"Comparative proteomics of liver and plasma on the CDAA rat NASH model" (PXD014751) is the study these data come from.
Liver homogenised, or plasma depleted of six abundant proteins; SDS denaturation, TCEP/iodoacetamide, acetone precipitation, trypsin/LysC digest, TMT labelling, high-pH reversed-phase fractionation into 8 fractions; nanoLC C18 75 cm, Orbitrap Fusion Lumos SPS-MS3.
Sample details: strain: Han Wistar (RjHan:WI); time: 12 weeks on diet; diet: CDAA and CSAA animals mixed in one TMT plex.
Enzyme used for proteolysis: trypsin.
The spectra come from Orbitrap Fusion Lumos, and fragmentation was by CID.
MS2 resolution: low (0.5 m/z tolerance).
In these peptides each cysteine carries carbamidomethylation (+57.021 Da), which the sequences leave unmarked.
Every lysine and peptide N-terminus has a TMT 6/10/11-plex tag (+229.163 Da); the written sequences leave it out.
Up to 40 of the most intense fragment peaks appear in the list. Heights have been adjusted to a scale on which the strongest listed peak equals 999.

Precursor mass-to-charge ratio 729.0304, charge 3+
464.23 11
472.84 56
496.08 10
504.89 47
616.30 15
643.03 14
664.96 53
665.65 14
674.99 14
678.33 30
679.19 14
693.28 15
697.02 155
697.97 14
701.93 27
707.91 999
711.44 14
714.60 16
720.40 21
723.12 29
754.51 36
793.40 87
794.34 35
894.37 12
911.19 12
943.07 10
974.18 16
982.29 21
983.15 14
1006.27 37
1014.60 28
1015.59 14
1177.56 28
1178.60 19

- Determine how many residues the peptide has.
  15 residues.

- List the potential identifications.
  1. AYVDDTPADEM[Oxidation]KAER: firm, 99%

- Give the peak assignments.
    504.89 y6++
  697.02 y10++
  754.51 y11++
  678.33 b4
  793.40 b5
  1177.56 b9
  1006.27 b14++
  723.12 prec-H2O+++
  679.19 b4 M+1
  794.34 b5 M+1
  1178.60 b9 M+1

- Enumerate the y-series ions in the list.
  y6, y10 and y11.

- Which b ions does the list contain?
  b4, b5, b9 and b14.

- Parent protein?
  Bifunctional glutamate/proline--tRNA ligase (Eprs1, A0A8I6GJ92), residues 289 to 303 (not unique: other genes encoding it, 1).